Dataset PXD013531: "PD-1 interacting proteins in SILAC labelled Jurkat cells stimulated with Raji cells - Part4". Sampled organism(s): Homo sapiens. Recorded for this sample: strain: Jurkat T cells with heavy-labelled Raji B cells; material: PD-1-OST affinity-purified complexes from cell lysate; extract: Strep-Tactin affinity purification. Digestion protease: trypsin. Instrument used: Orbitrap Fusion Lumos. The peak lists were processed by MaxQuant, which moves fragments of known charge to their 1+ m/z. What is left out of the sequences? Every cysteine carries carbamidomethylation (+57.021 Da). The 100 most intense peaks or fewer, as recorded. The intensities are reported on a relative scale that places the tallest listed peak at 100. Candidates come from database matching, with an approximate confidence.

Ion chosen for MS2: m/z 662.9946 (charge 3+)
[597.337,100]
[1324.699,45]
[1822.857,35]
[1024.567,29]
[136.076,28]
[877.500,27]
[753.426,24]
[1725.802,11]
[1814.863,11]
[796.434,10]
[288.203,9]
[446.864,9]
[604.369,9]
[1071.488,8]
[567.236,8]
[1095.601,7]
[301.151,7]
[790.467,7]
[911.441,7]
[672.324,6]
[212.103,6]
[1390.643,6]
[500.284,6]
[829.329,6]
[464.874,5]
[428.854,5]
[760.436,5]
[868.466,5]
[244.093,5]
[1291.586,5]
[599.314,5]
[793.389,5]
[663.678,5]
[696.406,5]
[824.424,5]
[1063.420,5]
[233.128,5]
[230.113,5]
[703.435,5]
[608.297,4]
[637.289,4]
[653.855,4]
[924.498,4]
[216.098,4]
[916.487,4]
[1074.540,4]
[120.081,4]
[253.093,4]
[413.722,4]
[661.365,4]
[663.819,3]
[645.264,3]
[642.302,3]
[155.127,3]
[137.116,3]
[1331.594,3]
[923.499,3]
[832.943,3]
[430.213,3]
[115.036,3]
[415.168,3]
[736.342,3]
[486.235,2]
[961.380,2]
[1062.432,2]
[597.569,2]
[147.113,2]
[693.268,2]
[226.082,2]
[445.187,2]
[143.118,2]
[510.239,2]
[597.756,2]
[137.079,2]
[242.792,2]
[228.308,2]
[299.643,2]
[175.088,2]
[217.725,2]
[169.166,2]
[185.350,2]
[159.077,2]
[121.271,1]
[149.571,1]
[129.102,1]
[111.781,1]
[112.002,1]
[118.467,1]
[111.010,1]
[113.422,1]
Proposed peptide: NENKLPTGGCYGVPPDLR
Chance of being right: 99%
PTMs: only the fixed ones
Monoisotopic mass: 1985.9629 Da
From protein: Integrin alpha-4 (ITGA4, P13612)
Neutral mass: 1985.962 Da
What each peak is: 288.203 [y2 +LR], 500.284 [y4 +PD], 597.337 [y5 +P], 696.406 [y6 +V], 753.426 [y7 +G], 916.487 [y8 +Y], 244.093 [b2 +NE], 486.235 [b4 +NK], 599.314 [b5 +L], 1071.488 [b10], 1291.586 [b12 +YG], 1390.643 [b13 +V], 226.082 [b2-H2O], 637.289 [b12-H2O^2], 216.098 [a2], 136.076 [immonium Y], 137.079 [immonium Y isotope]